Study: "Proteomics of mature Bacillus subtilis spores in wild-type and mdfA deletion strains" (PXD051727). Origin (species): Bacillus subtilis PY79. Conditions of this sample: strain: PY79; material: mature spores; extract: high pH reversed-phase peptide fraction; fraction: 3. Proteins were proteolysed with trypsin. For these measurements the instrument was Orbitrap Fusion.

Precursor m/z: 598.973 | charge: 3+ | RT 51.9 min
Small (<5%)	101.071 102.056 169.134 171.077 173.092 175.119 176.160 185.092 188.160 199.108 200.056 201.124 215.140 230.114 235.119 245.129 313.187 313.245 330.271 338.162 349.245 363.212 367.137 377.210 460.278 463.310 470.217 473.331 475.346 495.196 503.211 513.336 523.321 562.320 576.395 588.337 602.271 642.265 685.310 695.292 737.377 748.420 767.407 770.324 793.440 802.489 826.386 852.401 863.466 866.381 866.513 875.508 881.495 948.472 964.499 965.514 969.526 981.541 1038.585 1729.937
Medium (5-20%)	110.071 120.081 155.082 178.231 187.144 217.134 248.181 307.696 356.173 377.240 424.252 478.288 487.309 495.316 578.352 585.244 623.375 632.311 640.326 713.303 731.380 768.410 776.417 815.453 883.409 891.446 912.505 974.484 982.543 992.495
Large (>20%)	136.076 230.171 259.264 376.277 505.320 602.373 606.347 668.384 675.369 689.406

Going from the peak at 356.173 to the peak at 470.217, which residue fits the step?
Taking the difference yields 114.044, in agreement with asparagine (N), residue mass 114.043.

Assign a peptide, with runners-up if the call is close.
1) AFHNDQLGPFYEK[TMT6plex] | 99%

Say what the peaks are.
376.277  y1
505.320  y2
668.384  y3
815.453  y4
912.505  y5
969.526  y6
356.173  b3
470.217  b4
585.244  b5
713.303  b6
826.386  b7
883.409  b8
487.309  y2-H2O
338.162  b3-H2O
695.292  b6-H2O
866.381  b8-NH3
685.310  a6
367.137  internal HND
495.196  internal HNDQ
101.071  Imm-Q
102.056  Imm-E
110.071  Imm-H
120.081  Imm-F
136.076  Imm-Y
230.171  cleaved tag

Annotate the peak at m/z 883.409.
m/z 883.409 is identified as b8, representing the first 8 residues (AFHNDQLG), charge 1+.

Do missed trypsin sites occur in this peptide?
None were missed.

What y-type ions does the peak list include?
y1, y2, y3, y4, y5 and y6.